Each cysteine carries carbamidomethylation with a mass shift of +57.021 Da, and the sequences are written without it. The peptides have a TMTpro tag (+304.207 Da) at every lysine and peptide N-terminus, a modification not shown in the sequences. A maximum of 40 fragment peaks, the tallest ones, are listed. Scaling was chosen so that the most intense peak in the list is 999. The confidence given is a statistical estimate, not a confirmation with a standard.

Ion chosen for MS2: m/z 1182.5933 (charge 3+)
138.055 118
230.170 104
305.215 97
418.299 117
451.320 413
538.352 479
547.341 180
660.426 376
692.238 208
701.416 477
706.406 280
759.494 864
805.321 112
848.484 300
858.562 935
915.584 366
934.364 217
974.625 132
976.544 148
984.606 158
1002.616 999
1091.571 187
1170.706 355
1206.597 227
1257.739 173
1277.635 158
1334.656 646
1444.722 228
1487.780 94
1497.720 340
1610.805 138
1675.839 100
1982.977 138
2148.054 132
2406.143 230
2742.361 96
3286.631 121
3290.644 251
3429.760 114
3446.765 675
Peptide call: LELVVGSPASCM(ox)ELELYGADDQFYSK - 0.99
PTMs: oxidation on M12; Molecular formula: C145[13C]14H247N31[15N]4O51S2; Protein: Tubulin-folding cofactor B (Tbcb, Q1RP74); Location: 41-66; Observed mass: 3544.758 Da; Order taken from the database: P8-A9, C11-E15
Fragment annotation: tag ion at 305.215, b1 at 418.299, y1 at 451.320, y2 at 538.352, b2 at 547.341, b3 at 660.426, internal-PASCM(ox)E at 692.238, y3 at 701.416, b4 at 759.494, y4 at 848.484, b5 at 858.562, b6 at 915.584, a7 at 974.625, y5 at 976.544, b7-H2O at 984.606, b7 at 1002.616, y6 at 1091.571, b9 at 1170.706, y7 at 1206.597, b10 at 1257.739, y8 at 1277.635, y9 at 1334.656, y10 at 1497.720, y11 at 1610.805, b13-H2O at 1675.839

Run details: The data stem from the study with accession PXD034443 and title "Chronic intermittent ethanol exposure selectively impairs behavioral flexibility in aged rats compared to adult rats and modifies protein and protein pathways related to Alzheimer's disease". Taxon: Rattus norvegicus. Experimental condition: material: hippocampus; time: young adult (8 weeks old at start); tmt mix: ethanol gavage and water gavage rats; fraction: 1. The peptides come from proteins digested with trypsin. MS/MS acquired on Q Exactive HF.